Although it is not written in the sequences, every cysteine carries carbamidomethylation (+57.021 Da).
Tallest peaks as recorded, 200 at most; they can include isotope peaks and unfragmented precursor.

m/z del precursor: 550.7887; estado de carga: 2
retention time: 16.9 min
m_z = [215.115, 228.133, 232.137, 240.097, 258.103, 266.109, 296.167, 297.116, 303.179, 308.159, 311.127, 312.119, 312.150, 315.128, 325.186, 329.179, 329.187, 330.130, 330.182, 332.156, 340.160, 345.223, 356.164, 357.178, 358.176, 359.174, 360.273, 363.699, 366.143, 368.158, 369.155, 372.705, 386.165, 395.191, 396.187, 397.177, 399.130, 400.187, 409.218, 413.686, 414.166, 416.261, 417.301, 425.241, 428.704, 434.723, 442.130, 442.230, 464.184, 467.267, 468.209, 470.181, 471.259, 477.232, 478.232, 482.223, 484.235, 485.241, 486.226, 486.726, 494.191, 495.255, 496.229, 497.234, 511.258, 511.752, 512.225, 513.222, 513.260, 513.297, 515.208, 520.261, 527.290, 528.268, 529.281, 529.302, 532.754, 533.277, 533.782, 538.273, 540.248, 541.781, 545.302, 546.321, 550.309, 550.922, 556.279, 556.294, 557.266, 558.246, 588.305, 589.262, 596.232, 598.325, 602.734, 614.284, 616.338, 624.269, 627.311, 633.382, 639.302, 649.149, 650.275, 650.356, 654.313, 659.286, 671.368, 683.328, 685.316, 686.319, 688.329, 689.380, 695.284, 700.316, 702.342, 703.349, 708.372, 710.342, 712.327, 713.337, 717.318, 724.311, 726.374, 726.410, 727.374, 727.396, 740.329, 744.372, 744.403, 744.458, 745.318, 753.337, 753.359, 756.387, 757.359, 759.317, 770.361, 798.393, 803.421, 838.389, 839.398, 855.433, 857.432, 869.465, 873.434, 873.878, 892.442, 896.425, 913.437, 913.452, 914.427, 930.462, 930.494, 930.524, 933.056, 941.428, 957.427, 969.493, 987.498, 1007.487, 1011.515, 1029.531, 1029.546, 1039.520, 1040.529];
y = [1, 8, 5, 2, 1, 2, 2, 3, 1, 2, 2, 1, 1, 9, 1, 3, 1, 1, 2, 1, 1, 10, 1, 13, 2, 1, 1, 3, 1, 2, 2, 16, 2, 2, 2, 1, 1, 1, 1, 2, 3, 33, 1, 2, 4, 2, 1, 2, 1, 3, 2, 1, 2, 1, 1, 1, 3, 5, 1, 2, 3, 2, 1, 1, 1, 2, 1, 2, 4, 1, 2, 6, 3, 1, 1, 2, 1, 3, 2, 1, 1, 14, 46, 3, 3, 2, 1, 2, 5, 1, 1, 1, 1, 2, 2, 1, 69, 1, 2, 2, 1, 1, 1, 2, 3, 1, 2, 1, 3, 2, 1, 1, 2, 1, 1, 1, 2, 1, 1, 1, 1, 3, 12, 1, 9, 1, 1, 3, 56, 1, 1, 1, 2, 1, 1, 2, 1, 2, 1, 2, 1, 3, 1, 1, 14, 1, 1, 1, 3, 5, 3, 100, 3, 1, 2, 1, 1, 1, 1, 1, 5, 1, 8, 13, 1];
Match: AVGEQAEAIGR (0.99)
Modifications: none
Calculated mass: 1099.5622 Da
Explained intensity: 68%
Cleavages seen: 9 of 10
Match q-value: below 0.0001
Observed mass: 1099.563 Da
Order taken from the database: G10-R11
Peak annotations: 215.115: y2-NH3, 228.133: b3, 232.137: y2, 315.128: internal GEQ, 329.179: a4, 345.223: y3, 357.178: b4, 363.699: y7-H2O++, 372.705: y7++, 386.165: internal GEQA, 416.261: y4, 428.704: y8-NH3++, 468.209: b5-NH3, 485.241: b5, 527.290: y5-H2O, 528.268: y5-NH3, 541.781: precursor-H2O++, 545.302: y5, 556.279: b6, 598.325: y6-H2O, 616.338: y6, 685.316: b7, 686.319: b7 isotope, 726.374: y7-H2O, 727.374: y7-H2O isotope, 744.403: y7, 855.433: y8-H2O, 873.434: y8, 913.437: y9-NH3, 930.462: y9, 1011.515: y10-H2O, 1029.546: y10

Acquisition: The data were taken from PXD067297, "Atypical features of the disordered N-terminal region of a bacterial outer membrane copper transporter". organism=Caulobacter vibrioides NA1000. Sample details: strain: NA1000; medium: PYE. Digestion protease: trypsin. The measurements were made on timsTOF Pro.